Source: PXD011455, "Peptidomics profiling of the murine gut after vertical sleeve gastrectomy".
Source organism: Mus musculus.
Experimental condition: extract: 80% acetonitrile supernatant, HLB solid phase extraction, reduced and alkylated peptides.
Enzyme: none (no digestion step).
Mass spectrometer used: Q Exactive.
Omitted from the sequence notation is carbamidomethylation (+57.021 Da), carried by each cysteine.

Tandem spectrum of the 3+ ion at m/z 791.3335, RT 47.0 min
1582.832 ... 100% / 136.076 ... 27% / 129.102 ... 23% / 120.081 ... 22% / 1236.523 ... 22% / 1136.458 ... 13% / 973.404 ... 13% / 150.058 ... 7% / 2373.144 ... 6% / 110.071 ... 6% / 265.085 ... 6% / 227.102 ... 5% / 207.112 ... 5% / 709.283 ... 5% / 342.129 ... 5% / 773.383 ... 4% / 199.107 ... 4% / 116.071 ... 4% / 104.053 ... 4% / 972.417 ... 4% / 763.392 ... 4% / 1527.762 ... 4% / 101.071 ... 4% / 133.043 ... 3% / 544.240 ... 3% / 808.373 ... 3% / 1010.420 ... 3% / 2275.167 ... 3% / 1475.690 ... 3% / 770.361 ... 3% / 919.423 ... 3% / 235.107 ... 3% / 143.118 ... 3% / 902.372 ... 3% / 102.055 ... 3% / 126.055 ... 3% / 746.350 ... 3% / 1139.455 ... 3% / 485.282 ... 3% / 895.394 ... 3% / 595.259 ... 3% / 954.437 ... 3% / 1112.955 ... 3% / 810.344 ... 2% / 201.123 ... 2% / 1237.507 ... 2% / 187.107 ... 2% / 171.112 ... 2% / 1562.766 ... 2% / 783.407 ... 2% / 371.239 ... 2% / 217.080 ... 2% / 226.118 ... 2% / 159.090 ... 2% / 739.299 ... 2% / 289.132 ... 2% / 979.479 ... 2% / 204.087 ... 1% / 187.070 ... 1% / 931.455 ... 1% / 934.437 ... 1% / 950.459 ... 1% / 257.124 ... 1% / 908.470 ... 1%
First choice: FSSECKAYYPEDSVNKMADM, high, 99%
Chemical formula: C101H150N24O36S3
Precursor mass error: -0.8 ppm
Explained intensity: 40%
Residues the ladder does not order: S3-K6, V14-N15, K16-A18
Annotated peaks:
1582.832 ... 100% unassigned / 136.076 ... 27% immonium Y / 129.102 ... 23% unassigned / 120.081 ... 22% immonium F / 1236.523 ... 22% y11 / 1136.458 ... 13% b9 / 973.404 ... 13% b8 / 150.058 ... 7% y1 / 2373.144 ... 6% unassigned / 110.071 ... 6% unassigned / 265.085 ... 6% y2 / 227.102 ... 5% unassigned / 207.112 ... 5% a2 / 709.283 ... 5% unassigned / 342.129 ... 5% internal PED / 773.383 ... 4% unassigned / 199.107 ... 4% unassigned / 116.071 ... 4% unassigned / 104.053 ... 4% immonium M / 972.417 ... 4% unassigned / 763.392 ... 4% unassigned / 1527.762 ... 4% unassigned / 101.071 ... 4% unassigned / 133.043 ... 3% immonium C(cam) / 544.240 ... 3% unassigned / 808.373 ... 3% y7 / 1010.420 ... 3% y9 / 2275.167 ... 3% unassigned / 1475.690 ... 3% unassigned / 770.361 ... 3% unassigned / 919.423 ... 3% unassigned / 235.107 ... 3% b2 / 143.118 ... 3% unassigned / 902.372 ... 3% unassigned / 102.055 ... 3% immonium E / 126.055 ... 3% unassigned / 746.350 ... 3% unassigned / 1139.455 ... 3% y10 / 485.282 ... 3% unassigned / 895.394 ... 3% y8 / 595.259 ... 3% y5 / 954.437 ... 3% unassigned / 1112.955 ... 3% y19++ / 810.344 ... 2% b7 / 201.123 ... 2% unassigned / 1237.507 ... 2% unassigned / 187.107 ... 2% unassigned / 171.112 ... 2% unassigned / 1562.766 ... 2% unassigned / 783.407 ... 2% unassigned / 371.239 ... 2% unassigned / 217.080 ... 2% unassigned / 226.118 ... 2% unassigned / 159.090 ... 2% unassigned / 739.299 ... 2% b6 / 289.132 ... 2% y5-H2O++ / 979.479 ... 2% unassigned / 204.087 ... 1% unassigned / 187.070 ... 1% unassigned / 931.455 ... 1% unassigned / 934.437 ... 1% unassigned / 950.459 ... 1% unassigned / 257.124 ... 1% unassigned / 908.470 ... 1% unassigned